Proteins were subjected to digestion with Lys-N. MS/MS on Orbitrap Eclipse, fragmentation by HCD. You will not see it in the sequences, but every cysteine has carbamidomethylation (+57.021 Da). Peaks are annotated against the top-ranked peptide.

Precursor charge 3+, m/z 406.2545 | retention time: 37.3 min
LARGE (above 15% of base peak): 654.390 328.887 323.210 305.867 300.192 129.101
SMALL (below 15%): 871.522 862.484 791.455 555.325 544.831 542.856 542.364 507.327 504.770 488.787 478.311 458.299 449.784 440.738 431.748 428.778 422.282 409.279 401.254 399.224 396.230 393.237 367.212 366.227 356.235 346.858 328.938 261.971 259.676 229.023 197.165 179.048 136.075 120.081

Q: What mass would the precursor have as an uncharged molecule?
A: Multiplying (m/z − 1.00728) by 3 gives a neutral mass of 1215.742 Da.

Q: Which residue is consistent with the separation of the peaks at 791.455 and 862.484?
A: The distance between the peaks is 71.029, which fits the residue mass of alanine (A), 71.037.

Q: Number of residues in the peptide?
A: 11 residues in total.

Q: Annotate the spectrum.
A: 399.224: y4, 555.325: y5 +R, 654.390: y6 +V, 791.455: y7 +H, 396.230: y7^2, 862.484: y8 +A, 431.748: y8^2, 544.831: y10^2 +LL, 458.299: b8^2, 409.279: b4-17, 323.210: b6-17^2, 401.254: b7-17^2, 449.784: b8-17^2, 393.237: int HVR

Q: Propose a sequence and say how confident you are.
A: KLLAHVRPPVS
Estimated probability: 99%

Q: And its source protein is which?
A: ATP-dependent 6-phosphofructokinase, muscle type (PFKM, P08237), residues 386 to 396.

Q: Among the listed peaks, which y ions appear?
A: y4, y5, y6, y7, y8 and y10.